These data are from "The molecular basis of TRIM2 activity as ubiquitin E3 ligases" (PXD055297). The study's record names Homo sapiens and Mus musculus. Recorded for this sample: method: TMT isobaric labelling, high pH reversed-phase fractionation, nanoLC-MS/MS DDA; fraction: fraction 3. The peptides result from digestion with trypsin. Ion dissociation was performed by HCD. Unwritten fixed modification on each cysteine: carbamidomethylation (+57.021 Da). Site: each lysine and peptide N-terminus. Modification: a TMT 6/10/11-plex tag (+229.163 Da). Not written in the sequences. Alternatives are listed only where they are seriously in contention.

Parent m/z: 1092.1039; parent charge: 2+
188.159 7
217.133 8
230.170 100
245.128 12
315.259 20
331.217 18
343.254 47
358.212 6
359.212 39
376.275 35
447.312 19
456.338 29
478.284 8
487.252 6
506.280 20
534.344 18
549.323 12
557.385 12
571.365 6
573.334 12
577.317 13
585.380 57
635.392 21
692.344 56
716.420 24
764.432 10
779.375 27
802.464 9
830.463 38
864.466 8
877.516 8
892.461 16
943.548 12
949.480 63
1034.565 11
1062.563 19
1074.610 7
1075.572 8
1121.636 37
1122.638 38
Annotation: 376.275 -> y1 +K, 447.312 -> y2 +A, 534.344 -> y3 +S, 635.392 -> y4 +T, 764.432 -> y5 +E, 877.516 -> y6 +L, 1121.636 -> y8 +PF, 359.212 -> b1 +E, 506.280 -> b2 +F, 577.317 -> b3 +A, 692.344 -> b4 +D, 779.375 -> b5 +S, 892.461 -> b6 +L, 949.480 -> b7 +G, 1062.563 -> b8 +I, 830.463 -> y14-H2O++, 331.217 -> a1, 478.284 -> a2, 549.323 -> a3, 864.466 -> a6, 1034.565 -> a8, 217.133 -> int PF-CO, 245.128 -> int PF, 358.212 -> int IPF, 487.252 -> int PFLE, 230.170 -> tag ion, 1122.638 -> y8 M+1
Best match: EFADSLGIPFLETSAK (0.99)
PTMs: only the fixed ones | Molecular formula: C95[13C]8H161N19[15N]2O30 | Theoretical neutral mass: 2182.1927 Da | Precursor mass error: +0.2 ppm | Intensity explained: 73% | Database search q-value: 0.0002 | Measured neutral mass: 2182.193 Da | Residues whose order the peaks leave open: P9-F10